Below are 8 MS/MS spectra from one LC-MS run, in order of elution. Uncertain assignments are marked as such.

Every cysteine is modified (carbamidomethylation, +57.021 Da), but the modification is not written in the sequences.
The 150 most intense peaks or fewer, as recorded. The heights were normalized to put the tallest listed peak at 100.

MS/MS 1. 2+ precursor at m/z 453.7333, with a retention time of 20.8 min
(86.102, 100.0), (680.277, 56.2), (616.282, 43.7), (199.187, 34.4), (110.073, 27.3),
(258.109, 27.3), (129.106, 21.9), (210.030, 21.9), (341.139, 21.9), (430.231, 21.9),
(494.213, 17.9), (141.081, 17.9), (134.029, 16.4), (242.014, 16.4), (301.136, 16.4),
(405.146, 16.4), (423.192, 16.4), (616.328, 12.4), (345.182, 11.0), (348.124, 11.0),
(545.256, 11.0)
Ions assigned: no assignments
ID: unassigned

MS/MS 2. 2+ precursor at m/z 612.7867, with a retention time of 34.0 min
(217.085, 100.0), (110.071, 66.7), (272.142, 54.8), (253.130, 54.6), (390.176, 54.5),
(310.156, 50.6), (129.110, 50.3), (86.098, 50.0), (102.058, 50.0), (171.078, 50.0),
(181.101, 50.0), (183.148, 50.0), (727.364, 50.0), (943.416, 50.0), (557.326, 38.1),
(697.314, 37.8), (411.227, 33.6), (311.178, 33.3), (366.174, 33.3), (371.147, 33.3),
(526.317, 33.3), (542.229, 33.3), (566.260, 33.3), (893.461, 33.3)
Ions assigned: no assignments
ID: unidentified

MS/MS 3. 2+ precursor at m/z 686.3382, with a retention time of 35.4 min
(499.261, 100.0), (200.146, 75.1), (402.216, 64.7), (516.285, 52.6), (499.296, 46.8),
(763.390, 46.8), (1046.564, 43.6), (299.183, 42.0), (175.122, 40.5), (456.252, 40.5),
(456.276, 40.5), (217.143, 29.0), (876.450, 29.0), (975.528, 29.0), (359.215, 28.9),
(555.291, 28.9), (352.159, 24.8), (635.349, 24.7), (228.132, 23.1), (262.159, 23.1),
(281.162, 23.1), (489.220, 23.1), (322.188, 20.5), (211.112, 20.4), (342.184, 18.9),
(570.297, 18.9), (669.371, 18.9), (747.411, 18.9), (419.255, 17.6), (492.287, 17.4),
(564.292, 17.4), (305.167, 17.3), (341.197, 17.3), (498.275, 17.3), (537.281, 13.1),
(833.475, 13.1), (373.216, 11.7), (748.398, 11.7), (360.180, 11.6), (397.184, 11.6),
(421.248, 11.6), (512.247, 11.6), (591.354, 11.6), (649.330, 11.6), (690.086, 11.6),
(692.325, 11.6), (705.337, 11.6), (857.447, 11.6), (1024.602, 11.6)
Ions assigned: no assignments
ID: none found

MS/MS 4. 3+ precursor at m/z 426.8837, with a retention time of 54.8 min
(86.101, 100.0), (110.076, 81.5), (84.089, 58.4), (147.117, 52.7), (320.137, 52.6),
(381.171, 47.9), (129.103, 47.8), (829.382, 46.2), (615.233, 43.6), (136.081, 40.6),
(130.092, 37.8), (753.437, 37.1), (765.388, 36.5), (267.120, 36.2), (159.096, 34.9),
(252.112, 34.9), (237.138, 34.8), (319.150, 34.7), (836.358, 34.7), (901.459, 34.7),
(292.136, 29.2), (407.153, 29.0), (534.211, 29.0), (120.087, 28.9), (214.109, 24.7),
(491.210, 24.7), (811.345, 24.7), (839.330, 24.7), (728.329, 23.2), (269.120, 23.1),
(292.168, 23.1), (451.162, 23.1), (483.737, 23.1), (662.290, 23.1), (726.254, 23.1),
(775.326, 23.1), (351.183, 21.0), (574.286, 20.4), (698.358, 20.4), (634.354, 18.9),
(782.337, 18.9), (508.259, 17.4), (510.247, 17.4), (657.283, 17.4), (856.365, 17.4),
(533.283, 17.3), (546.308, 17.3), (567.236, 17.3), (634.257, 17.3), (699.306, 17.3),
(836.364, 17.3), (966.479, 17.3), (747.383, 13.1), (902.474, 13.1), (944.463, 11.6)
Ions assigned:
| m/z | ion |
|---|---|
| 698.358 | y5 |
| 829.382 | y6 |
| 483.737 | y7++ |
| 728.329 | b6 |
| 856.365 | b7 |
| 129.103 | y1-H2O |
| 292.168 | y2-H2O |
ID: LQAHMM[Oxidation]QLYK
Match confidence: fairly confident

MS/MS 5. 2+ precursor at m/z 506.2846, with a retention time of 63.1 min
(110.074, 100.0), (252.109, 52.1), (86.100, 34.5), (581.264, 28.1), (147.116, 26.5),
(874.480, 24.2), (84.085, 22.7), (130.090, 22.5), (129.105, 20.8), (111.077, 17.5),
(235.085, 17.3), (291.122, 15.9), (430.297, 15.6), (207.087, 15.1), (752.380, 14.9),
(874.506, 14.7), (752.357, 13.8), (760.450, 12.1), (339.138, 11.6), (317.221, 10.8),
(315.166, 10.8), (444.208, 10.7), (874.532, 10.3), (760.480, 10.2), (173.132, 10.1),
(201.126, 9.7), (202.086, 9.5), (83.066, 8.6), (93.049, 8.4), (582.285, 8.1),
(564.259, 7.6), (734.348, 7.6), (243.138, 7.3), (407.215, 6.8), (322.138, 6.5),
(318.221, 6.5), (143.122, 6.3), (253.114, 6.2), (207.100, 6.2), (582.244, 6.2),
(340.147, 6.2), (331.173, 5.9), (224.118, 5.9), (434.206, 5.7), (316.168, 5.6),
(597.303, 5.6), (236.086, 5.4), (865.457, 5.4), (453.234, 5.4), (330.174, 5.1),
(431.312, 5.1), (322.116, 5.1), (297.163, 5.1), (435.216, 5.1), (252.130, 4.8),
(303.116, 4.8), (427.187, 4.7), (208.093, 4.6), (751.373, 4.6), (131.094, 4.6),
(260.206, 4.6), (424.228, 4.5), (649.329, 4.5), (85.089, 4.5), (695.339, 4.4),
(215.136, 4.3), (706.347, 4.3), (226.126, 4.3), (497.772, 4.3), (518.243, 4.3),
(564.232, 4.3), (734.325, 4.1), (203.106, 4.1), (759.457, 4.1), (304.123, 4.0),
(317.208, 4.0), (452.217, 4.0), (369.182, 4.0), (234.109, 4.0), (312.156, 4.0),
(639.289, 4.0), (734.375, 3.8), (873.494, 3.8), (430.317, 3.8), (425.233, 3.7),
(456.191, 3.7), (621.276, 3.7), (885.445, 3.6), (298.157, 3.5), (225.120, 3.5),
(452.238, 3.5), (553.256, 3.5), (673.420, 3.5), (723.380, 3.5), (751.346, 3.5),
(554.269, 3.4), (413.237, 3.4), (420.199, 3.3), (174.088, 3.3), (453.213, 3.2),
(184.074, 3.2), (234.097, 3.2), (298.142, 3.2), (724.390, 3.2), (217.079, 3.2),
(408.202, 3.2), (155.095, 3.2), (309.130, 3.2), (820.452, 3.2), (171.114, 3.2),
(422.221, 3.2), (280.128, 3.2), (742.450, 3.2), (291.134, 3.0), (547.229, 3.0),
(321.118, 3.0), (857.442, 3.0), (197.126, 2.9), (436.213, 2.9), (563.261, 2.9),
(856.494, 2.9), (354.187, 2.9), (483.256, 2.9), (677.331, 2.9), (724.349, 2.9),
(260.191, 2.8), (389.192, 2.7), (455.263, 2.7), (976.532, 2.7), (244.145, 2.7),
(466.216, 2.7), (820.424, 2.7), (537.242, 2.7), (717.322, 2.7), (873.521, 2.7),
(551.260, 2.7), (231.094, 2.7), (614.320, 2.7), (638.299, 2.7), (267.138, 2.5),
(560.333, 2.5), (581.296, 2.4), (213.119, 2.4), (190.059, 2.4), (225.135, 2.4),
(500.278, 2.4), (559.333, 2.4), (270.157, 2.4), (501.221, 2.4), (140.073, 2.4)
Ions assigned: no assignments
ID: no reliable match
Seems to contain ions of: HNSLELGIK (2+), giving b2 252.109, y3 317.221, b3 339.138, b5 581.264, b7 751.373, y7 759.457

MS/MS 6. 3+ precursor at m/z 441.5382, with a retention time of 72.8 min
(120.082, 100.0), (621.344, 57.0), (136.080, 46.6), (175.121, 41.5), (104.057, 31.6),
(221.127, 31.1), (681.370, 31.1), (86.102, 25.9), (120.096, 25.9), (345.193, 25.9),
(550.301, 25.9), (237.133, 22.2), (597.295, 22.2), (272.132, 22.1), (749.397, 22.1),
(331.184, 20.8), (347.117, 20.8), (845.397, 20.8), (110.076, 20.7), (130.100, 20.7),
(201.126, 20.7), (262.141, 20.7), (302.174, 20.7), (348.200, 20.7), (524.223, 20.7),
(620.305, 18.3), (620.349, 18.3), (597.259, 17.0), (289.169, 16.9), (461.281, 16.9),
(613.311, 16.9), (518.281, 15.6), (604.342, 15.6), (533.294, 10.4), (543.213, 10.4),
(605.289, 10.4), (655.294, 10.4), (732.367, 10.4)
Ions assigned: no assignments
ID: not identified

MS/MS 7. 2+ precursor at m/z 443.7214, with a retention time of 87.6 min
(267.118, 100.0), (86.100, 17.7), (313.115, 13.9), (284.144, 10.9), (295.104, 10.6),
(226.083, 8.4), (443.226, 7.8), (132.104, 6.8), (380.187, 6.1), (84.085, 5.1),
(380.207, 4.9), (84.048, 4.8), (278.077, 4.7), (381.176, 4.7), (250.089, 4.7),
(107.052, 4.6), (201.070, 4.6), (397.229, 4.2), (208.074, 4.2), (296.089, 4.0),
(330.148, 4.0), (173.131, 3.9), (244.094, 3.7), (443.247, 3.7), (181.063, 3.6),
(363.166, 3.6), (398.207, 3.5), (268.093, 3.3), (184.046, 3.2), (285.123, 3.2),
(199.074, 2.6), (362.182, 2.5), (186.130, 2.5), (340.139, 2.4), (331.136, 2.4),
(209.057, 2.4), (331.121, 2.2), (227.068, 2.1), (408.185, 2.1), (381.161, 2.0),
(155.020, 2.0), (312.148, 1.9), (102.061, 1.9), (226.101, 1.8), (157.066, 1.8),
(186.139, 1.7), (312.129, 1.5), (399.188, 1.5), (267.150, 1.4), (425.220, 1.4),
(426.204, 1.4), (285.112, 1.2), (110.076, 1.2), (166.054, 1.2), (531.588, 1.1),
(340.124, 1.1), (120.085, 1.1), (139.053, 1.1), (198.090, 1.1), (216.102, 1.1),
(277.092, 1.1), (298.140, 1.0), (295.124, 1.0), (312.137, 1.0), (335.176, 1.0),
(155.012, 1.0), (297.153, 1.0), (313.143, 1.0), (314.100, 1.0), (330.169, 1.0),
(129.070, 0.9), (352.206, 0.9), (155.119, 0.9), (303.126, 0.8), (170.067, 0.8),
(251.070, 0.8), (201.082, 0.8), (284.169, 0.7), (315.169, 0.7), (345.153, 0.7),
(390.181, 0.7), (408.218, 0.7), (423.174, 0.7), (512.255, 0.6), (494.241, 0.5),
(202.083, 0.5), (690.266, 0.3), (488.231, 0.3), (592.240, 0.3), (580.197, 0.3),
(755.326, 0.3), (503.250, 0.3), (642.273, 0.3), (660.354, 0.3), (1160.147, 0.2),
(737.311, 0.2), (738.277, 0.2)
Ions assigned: no assignments
ID: unknown

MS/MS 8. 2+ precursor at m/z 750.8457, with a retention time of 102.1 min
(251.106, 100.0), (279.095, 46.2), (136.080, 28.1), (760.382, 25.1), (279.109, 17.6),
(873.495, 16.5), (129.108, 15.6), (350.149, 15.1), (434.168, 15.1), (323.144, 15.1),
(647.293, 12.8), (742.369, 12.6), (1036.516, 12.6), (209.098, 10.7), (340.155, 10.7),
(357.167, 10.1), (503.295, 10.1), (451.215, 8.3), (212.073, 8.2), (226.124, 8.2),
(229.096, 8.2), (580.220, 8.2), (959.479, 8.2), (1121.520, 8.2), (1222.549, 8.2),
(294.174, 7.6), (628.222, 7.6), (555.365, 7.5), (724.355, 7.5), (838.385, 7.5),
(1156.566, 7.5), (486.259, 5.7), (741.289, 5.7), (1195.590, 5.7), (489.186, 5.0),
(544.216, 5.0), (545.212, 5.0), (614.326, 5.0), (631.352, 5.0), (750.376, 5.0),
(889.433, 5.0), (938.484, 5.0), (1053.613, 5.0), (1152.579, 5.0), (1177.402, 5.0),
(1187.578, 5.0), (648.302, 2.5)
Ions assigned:
| m/z | ion |
|---|---|
| 503.295 | y4 |
| 631.352 | y5 |
| 760.382 | y6 |
| 873.495 | y7 |
| 279.095 | b2 |
| 628.222 | b5 |
| 486.259 | y4-NH3 |
| 614.326 | y5-NH3 |
| 742.369 | y6-H2O |
| 251.106 | a2 |
ID: DYADYLEQNNKK
Match confidence: fairly confident

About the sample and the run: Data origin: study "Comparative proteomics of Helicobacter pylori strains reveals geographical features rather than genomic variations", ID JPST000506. Bacterial cell lysates digested with trypsin, with phosphopeptide analysis; LC-MS/MS on Q Exactive and TripleTOF 5600 instruments. Sample conditions: organism: Helicobacter pylori. Digestion: trypsin.